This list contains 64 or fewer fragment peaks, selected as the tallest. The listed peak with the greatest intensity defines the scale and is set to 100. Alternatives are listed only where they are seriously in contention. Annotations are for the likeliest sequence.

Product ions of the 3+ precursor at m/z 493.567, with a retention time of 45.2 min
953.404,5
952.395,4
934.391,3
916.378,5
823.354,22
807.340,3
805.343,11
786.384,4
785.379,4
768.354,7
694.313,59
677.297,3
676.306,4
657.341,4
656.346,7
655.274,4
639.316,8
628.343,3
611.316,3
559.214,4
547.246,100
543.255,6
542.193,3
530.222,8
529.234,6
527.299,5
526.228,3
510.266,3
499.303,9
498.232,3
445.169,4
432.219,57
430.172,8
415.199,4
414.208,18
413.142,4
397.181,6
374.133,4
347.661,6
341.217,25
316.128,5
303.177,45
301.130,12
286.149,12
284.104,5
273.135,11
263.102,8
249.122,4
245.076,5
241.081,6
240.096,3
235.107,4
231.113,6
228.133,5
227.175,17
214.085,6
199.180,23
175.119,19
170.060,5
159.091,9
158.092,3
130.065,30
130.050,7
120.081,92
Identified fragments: {"y1 +R": 175.119, "y2 +Q": 303.177, "y3 +E": 432.219, "y4 +D": 547.246, "y5 +F": 694.313, "y5++": 347.661, "y6 +E": 823.354, "y7 +E": 952.395, "b2 +LL": 227.175, "b3 +N": 341.217, "b4 +W": 527.299, "b6 +EE": 785.379, "y1-NH3": 158.092, "y2-NH3": 286.149, "y3-H2O": 414.208, "y4-H2O": 529.234, "y4-NH3": 530.222, "y5-H2O": 676.306, "y6-H2O": 805.343, "y7-H2O": 934.391, "b4-NH3": 510.266, "b5-NH3": 639.316, "b6-NH3": 768.354, "a2": 199.180, "a4": 499.303, "internal-LN": 228.133, "internal-FD-CO": 235.107, "internal-DE": 245.076, "internal-FD": 263.102, "internal-NW-CO": 273.135, "internal-NW": 301.130, "internal-WE": 316.128, "internal-NWE": 430.172, "internal-WEE": 445.169, "internal-LNWE": 543.255, "internal-NWEE": 559.214, "immonium F": 120.081, "immonium W": 159.091, "y7 13C": 953.404}
First choice: LLNWEEFDEQR [very high, 99%]
PTMs: none
Elemental formula: C66H95N17O22
Calculated monoisotopic mass: 1477.6838 Da
Species: Homo sapiens
Precursor neutral mass: 1477.679 Da

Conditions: The sample derives from Homo sapiens. Cleaved with trypsin. The experiment used HCD for fragmentation.